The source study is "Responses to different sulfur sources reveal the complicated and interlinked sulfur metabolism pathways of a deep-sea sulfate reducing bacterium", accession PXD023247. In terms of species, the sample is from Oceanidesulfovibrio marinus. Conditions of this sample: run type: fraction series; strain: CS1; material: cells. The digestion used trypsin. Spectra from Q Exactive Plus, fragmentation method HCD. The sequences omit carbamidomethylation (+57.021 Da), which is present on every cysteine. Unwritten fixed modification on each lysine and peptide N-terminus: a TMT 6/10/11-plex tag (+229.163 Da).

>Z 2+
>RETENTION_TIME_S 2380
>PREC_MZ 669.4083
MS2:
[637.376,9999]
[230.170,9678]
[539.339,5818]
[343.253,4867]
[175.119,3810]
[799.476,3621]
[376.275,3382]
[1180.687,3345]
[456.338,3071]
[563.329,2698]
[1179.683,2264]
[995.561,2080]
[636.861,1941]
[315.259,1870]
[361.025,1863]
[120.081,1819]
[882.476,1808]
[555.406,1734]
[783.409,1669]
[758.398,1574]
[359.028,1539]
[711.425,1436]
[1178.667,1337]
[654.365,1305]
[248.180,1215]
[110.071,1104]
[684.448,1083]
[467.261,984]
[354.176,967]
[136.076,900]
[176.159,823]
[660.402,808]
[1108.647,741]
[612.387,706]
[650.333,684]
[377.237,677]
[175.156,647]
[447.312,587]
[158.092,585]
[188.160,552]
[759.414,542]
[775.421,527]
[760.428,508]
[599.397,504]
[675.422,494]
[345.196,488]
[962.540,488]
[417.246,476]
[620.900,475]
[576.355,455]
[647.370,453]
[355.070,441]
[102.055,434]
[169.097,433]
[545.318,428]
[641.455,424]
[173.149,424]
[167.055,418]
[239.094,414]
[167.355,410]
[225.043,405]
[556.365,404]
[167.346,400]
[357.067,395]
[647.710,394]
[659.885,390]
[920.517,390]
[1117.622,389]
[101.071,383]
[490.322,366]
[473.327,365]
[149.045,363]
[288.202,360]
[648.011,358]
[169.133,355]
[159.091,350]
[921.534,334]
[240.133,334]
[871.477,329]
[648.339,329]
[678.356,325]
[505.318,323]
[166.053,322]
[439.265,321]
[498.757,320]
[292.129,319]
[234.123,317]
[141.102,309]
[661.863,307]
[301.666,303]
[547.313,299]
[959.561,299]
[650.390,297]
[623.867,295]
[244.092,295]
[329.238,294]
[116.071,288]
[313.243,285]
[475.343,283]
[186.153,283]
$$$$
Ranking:
* LLVEDYK (high)
Modified residues: only the fixed ones; Molecular formula: C57[13C]8H106N10[15N]2O17; Theoretical neutral mass: 1336.8008 Da; Explained intensity: 40%; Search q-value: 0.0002; Observed mass: 1336.802 Da; Residues the ladder does not order: none
Peak identities:
imm E	102.055
imm Y	136.076
whole tag	230.170
a(1)	315.259
b(1)	343.253
y(1)	376.275
b(2)	456.338
y(2)	539.339
b(3)	555.406
y(3)	654.365
precursor-H2O^2	660.402
b(4)	684.448
y(4)	783.409
b(5)	799.476
y(5)	882.476
b(6)	962.540
y(6)	995.561